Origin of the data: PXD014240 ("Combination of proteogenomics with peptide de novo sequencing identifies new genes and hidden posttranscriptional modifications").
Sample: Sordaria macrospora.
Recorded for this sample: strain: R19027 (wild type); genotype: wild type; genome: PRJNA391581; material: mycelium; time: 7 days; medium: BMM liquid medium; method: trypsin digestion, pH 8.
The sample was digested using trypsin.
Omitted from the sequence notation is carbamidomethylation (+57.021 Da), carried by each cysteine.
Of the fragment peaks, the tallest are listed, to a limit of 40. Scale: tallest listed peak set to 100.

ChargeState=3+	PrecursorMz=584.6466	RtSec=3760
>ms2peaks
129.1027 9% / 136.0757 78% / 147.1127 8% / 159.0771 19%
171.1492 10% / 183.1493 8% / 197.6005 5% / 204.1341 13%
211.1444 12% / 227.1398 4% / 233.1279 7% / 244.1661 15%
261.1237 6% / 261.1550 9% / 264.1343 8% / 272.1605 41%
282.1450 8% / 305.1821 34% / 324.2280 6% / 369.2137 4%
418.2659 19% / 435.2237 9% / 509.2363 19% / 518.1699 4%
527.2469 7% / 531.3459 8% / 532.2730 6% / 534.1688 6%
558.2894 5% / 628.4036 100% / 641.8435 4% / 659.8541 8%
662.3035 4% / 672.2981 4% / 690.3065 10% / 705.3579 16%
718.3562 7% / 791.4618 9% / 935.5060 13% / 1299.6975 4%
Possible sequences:
1) TGLYPPSTGSYPLITGK (confident)
Modified residues: none
Molecular formula: C81H126N18O25
Calculated mass: 1750.9142 Da
Bond coverage: 11 of 16
Fragment ions: {"y1-H2O": 129.1027, "Imm-Y": 136.0757, "y1": 147.1127, "b2": 159.0771, "int PL-CO": 183.1493, "y2": 204.1341, "int PL": 211.1444, "int YP-CO": 233.1279, "a3": 244.1661, "int YP": 261.1237, "int PPS-H2O": 264.1343, "b3": 272.1605, "int PPS": 282.1450, "y3": 305.1821, "int PLI": 324.2280, "y4": 418.2659, "b4": 435.2237, "int PPSTGS": 527.2469, "y5": 531.3459, "b5": 532.2730, "y6": 628.4036, "y7": 791.4618, "y13-H2O": 1299.6975}